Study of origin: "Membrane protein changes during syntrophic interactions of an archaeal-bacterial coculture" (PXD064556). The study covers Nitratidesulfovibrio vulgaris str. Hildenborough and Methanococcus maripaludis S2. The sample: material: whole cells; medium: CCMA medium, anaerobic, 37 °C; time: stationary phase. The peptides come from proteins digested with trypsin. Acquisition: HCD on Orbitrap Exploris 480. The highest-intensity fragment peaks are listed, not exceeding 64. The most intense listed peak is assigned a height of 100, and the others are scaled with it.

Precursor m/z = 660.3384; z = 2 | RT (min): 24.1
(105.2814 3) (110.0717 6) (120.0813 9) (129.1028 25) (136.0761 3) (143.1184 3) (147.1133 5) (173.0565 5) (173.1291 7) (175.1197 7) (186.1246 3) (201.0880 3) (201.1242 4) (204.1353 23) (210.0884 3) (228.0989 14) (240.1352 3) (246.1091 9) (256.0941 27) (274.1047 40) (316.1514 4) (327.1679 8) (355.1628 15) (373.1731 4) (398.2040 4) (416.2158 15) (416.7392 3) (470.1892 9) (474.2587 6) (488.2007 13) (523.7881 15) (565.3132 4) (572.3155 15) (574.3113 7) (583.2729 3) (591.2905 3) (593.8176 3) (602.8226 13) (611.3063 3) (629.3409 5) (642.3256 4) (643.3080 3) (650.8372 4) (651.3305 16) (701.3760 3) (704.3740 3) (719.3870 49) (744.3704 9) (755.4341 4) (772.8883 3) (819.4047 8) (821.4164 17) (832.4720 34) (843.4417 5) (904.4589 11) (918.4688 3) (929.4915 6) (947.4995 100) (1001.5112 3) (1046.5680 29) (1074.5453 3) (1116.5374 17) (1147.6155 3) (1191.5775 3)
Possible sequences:
1. DGTVDIFRPDGK 99%
PTMs: none | Chemical formula: C57H90N16O20 | Precursor error: +8.0 ppm | Bond coverage: 11 of 11 | Taxon: Nitratidesulfovibrio vulgaris | Neutral mass: 1318.662 Da | Order not fixed by the main ion series: none
Annotated peaks:
(105.2814 3)[?] (110.0717 6)[?] (120.0813 9)[imm. F] (129.1028 25)[y1-H2O] (136.0761 3)[?] (143.1184 3)[?] (147.1133 5)[y1] (173.0565 5)[b2] (173.1291 7)[int TV-CO] (175.1197 7)[?] (186.1246 3)[y2-H2O] (201.0880 3)[?] (201.1242 4)[int TV] (204.1353 23)[y2] (210.0884 3)[?] (228.0989 14)[?] (240.1352 3)[?] (246.1091 9)[a3] (256.0941 27)[b3-H2O] (274.1047 40)[b3] (316.1514 4)[int TVD] (327.1679 8)[?] (355.1628 15)[b4-H2O] (373.1731 4)[b4] (398.2040 4)[y4-H2O] (416.2158 15)[y4] (416.7392 3)[y7^2+] (470.1892 9)[b5-H2O] (474.2587 6)[?] (488.2007 13)[b5] (523.7881 15)[y9^2+] (565.3132 4)[?] (572.3155 15)[y5] (574.3113 7)[y10^2+] (583.2729 3)[b6-H2O] (591.2905 3)[?] (593.8176 3)[y11-H2O^2+] (602.8226 13)[y11^2+] (611.3063 3)[?] (629.3409 5)[?] (642.3256 4)[?] (643.3080 3)[?] (650.8372 4)[?] (651.3305 16)[precursor-H2O^2+] (701.3760 3)[y6-H2O] (704.3740 3)[?] (719.3870 49)[y6] (744.3704 9)[?] (755.4341 4)[?] (772.8883 3)[?] (819.4047 8)[?] (821.4164 17)[?] (832.4720 34)[y7] (843.4417 5)[?] (904.4589 11)[b8] (918.4688 3)[?] (929.4915 6)[y8-H2O] (947.4995 100)[y8] (1001.5112 3)[b9] (1046.5680 29)[y9] (1074.5453 3)[?] (1116.5374 17)[b10] (1147.6155 3)[y10] (1191.5775 3)[?]